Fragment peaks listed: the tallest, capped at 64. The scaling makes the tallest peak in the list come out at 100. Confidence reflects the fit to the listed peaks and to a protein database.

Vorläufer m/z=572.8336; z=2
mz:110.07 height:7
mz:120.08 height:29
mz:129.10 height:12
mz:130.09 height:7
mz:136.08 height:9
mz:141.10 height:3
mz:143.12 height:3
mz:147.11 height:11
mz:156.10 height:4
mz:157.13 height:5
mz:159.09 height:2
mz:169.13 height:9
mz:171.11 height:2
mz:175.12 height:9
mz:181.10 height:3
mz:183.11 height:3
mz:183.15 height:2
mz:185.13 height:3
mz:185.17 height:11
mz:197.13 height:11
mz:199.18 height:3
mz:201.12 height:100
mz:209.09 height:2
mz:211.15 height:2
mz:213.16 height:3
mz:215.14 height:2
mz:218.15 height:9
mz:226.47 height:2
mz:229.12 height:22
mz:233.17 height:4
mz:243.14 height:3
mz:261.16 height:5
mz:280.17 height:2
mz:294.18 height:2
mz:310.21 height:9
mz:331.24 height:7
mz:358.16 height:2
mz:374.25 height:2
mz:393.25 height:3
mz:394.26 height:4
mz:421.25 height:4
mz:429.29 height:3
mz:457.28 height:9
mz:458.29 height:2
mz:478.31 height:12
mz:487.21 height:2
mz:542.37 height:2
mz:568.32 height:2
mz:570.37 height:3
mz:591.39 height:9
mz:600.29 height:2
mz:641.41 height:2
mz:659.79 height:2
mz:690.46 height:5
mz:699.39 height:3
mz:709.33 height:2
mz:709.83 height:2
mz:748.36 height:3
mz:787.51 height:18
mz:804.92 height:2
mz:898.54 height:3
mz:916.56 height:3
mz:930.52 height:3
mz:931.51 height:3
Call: DIEPVIFLAK, probability 0.99
Modified residues: none | Monoisotopic mass: 1143.6540 Da | Order not shown by the fragments: D1-I2
Peak annotations: [(120.08, "imm F"), (129.10, "y1-H2O"), (130.09, "y1-NH3"), (147.11, "y1"), (157.13, "LA-CO internal"), (169.13, "PV-CO internal"), (185.13, "LA internal"), (185.17, "VI-CO internal"), (197.13, "PV internal"), (201.12, "a2"), (213.16, "VI internal"), (215.14, "IE-CO internal"), (218.15, "y2"), (229.12, "b2"), (233.17, "IF-CO internal"), (243.14, "IE internal"), (261.16, "IF internal"), (310.21, "PVI internal"), (331.24, "y3"), (358.16, "b3"), (374.25, "IFL internal"), (394.26, "y7++"), (457.28, "PVIF internal"), (478.31, "y4"), (570.37, "PVIFL internal"), (591.39, "y5"), (641.41, "PVIFLA internal"), (690.46, "y6"), (787.51, "y7"), (898.54, "y8-H2O"), (916.56, "y8")]

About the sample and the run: Protein digestion was performed with trypsin. Fragmentation | HCD.